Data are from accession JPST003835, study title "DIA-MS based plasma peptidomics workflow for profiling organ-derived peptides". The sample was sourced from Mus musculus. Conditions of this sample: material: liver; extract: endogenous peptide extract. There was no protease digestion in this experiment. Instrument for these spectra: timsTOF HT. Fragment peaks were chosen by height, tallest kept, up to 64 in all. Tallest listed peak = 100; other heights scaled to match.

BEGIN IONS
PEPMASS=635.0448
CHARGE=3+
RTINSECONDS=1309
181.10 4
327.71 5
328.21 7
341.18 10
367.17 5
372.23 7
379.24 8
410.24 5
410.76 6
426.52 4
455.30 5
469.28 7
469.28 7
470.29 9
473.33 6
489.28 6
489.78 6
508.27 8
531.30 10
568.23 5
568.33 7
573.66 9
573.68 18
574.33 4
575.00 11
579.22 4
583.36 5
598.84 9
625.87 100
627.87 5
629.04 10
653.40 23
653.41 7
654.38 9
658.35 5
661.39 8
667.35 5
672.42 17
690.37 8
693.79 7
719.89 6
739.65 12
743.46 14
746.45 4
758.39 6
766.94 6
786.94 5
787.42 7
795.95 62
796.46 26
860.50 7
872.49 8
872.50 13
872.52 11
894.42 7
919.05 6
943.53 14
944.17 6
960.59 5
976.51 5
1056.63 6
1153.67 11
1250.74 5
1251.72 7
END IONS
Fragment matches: 341.18 = int(PTAA); 372.23 = y8^2; 379.24 = int(APPL); 568.33 = y12-18^2; 625.87 = y13^2; 629.04 = precursor-18^3; 653.40 = b7; 661.39 = y14^2; 672.42 = y7; 743.46 = y8; 786.94 = y17-18^2; 795.95 = y17^2; 872.50 = y9; 943.53 = y10; 960.59 = b10; 1056.63 = y11; 1153.67 = y12; 1250.74 = y13
Likeliest peptide: AIKPTAAPPLAEAGAAKGLR
P(correct): 0.90
Modifications: none
Mass error: +3.9 ppm
Explained intensity: 50%
Backbone bonds with an ion: 9 of 19
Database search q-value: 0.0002
Neutral mass: 1902.113 Da
Residues the ladder does not order: A1-K3, P4-A6, G14-R20